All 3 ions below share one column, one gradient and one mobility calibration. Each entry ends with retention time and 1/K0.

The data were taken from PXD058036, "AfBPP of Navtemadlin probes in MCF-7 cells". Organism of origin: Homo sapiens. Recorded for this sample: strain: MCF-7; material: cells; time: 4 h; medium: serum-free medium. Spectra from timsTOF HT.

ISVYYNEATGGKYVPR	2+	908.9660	9.4	1.121
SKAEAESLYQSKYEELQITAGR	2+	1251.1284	9.7	1.267
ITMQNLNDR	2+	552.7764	7.4	0.866